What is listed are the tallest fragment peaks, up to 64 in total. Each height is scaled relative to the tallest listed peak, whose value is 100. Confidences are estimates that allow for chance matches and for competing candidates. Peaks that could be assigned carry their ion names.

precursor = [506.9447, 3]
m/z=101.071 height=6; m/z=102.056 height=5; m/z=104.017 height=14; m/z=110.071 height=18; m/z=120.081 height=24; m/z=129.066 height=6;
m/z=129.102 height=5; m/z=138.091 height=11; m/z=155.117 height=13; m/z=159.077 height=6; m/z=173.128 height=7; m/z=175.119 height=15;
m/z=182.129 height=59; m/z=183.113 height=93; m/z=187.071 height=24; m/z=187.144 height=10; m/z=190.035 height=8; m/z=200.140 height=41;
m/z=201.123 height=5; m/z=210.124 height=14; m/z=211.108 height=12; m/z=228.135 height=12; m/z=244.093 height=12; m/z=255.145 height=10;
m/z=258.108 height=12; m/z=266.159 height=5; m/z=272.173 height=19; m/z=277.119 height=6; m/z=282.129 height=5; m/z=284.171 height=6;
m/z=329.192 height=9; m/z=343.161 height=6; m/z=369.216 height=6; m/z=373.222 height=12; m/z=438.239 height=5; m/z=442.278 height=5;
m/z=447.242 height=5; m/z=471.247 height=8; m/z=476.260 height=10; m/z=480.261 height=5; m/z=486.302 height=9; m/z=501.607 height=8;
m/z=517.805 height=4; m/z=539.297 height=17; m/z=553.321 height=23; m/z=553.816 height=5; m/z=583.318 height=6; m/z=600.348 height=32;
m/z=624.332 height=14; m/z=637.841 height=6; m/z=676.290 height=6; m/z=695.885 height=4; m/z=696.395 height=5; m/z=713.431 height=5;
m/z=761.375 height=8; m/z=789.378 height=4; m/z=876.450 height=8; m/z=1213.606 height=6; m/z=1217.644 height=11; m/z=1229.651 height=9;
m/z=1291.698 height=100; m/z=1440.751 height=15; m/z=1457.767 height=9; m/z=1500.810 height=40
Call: not identified
Precursor neutral mass: 1517.812 Da

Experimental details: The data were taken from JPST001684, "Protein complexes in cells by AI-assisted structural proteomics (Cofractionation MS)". Organism: Bacillus subtilis subsp. subtilis str. 168. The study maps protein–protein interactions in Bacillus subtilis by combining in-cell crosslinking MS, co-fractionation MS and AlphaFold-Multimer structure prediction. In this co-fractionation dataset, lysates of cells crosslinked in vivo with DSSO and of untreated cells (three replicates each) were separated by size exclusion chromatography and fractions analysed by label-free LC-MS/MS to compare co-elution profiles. The sample: strain: 168. Protein cleavage by trypsin. The instrument in this experiment was Q Exactive.